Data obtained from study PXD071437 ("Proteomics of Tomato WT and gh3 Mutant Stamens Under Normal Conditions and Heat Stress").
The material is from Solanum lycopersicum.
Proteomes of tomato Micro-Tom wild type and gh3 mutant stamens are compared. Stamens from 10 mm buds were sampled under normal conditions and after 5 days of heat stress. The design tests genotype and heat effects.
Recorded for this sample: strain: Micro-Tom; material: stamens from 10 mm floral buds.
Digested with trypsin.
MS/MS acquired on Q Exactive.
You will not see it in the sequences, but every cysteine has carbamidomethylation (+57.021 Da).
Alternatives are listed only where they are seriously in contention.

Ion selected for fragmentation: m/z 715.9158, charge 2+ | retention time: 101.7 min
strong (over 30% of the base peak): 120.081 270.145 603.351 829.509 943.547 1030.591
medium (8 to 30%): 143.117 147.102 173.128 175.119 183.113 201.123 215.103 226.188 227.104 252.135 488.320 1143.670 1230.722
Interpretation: LSSLSNILDVITR (high, 99%)
Modified residues: none
Monoisotopic mass: 1429.8140 Da
Precursor error: +2.1 ppm
Intensity explained: 77%
Protein match: NAB domain-containing protein (K4BU73)
Residues: 1508-1520
Order not fixed by the main ion series: L1-S2, V10-T12
Identified fragments: 173.128 (a(2)); 175.119 (y(1)); 183.113 (b(2)-18); 201.123 (b(2)); 215.103 (int(DV)); 270.145 (b(3)-18); 488.320 (y(4)); 603.351 (y(5)); 829.509 (y(7)); 943.547 (y(8)); 1030.591 (y(9)); 1143.670 (y(10)); 1230.722 (y(11))